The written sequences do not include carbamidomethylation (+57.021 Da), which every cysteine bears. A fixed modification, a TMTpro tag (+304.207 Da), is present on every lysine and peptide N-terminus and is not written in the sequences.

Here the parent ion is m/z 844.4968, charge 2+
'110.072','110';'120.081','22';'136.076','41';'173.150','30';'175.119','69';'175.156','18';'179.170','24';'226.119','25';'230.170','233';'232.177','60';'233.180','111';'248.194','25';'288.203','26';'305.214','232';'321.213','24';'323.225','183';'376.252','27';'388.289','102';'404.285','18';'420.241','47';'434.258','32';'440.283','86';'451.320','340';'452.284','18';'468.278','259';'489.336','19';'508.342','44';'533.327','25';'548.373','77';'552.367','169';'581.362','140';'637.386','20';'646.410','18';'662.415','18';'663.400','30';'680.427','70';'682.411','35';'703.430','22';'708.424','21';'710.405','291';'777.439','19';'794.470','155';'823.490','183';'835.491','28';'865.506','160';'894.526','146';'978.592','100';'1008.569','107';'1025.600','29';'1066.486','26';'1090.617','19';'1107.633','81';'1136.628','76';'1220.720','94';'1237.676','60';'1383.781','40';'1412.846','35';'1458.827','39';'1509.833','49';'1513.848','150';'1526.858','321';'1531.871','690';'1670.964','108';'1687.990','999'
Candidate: YLELANQTK - 0.99
Mods: only the fixed ones
Theoretical neutral mass: 1686.9802 Da
Explained intensity: 57%
Backbone bonds with an ion: 8 of 8
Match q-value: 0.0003
From protein: LOW QUALITY PROTEIN: coiled-coil domain-containing protein 141 (CCDC141, A0A9F2N2T5)
Protein positions: 502-510
Neutral mass: 1686.979 Da
Stretches of unproven order: none
Marked peaks:
'110.072','110' [none];'120.081','22' [none];'136.076','41' [imm Y];'173.150','30' [none];'175.119','69' [none];'175.156','18' [none];'179.170','24' [none];'226.119','25' [none];'230.170','233' [none];'232.177','60' [none];'233.180','111' [none];'248.194','25' [none];'288.203','26' [none];'305.214','232' [whole tag];'321.213','24' [none];'323.225','183' [none];'376.252','27' [none];'388.289','102' [none];'404.285','18' [none];'420.241','47' [none];'434.258','32' [none];'440.283','86' [a1];'451.320','340' [y1];'452.284','18' [none];'468.278','259' [b1];'489.336','19' [none];'508.342','44' [none];'533.327','25' [none];'548.373','77' [none];'552.367','169' [y2];'581.362','140' [b2];'637.386','20' [none];'646.410','18' [none];'662.415','18' [y3-H2O];'663.400','30' [y3-NH3];'680.427','70' [y3];'682.411','35' [a3];'703.430','22' [none];'708.424','21' [none];'710.405','291' [b3];'777.439','19' [y4-NH3];'794.470','155' [y4];'823.490','183' [b4];'835.491','28' [prec-H2O(2+)];'865.506','160' [y5];'894.526','146' [b5];'978.592','100' [y6];'1008.569','107' [b6];'1025.600','29' [none];'1066.486','26' [none];'1090.617','19' [y7-NH3];'1107.633','81' [y7];'1136.628','76' [b7];'1220.720','94' [y8];'1237.676','60' [b8];'1383.781','40' [none];'1412.846','35' [none];'1458.827','39' [none];'1509.833','49' [none];'1513.848','150' [none];'1526.858','321' [none];'1531.871','690' [none];'1670.964','108' [none];'1687.990','999' [prec]

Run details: The material is from Python bivittatus. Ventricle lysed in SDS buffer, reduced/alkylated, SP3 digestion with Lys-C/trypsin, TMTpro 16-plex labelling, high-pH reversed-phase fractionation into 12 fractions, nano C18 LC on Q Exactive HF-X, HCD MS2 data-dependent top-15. Sample details: material: heart ventricle tissue; mixed: pooled feeding timepoints (TMT multiplex). Protein cleavage by trypsin. The instrument in this experiment was Q Exactive HF-X. Processing: isotope clusters collapsed and converted to charge 1; other peaks left as measured.